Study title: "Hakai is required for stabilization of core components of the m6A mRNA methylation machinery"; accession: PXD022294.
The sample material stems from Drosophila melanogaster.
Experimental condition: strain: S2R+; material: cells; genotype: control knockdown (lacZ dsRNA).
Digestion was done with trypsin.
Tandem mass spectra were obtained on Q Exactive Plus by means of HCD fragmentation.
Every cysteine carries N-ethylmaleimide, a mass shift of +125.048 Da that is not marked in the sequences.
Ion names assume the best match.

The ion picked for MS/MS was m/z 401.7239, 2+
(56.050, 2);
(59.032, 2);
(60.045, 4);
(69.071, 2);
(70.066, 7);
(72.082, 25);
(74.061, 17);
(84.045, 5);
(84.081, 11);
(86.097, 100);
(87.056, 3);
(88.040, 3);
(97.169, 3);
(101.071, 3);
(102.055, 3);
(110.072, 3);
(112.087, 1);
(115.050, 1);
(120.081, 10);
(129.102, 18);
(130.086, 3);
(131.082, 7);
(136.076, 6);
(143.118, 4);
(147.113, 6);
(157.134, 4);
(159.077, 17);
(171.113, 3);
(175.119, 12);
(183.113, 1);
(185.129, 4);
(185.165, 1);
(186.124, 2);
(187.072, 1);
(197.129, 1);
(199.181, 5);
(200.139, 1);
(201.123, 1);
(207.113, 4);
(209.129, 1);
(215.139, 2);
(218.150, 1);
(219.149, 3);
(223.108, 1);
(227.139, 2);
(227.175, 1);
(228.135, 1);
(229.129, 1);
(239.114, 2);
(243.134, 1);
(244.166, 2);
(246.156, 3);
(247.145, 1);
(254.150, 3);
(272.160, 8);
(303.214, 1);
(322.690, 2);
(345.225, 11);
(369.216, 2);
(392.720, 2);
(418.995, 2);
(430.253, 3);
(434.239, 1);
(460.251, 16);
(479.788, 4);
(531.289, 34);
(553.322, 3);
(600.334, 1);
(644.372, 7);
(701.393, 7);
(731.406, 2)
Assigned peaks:
- y1, 175.119
- y2, 246.156
- y3, 345.225
- y4, 460.251
- y5, 531.289
- y6, 644.372
- y6^2+, 322.690
- y7, 701.393
- b2, 159.077
- b3, 272.160
- y2-NH3, 229.129
- b3-H2O, 254.150
- a1, 74.061
- a2, 131.082
- a3, 244.166
- precursor-H2O^2+, 392.720
- internal-GL-CO, 143.118
- internal-LA-CO, 157.134
- internal-GL, 171.113
- internal-LA, 185.129
- internal-AD, 187.072
- immonium V, 72.082
- immonium L/I, 86.097
- immonium D, 88.040
- immonium R-NH3, 112.087
Top hit: TGLADVAR (0.99)
PTMs: none | Molecular formula: C33H59N11O12 | Theoretical neutral mass: 801.4345 Da | Mass error: -1.5 ppm | Share of listed intensity explained: 67% | Cleavages seen: 7 of 7 | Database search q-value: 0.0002 | Protein match: Dishevelled associated activator of morphogenesis, isoform D (DAAM, M9MSM5) | Position in protein: 1245-1252 | Taxon: Drosophila melanogaster | Residues whose order the peaks leave open: none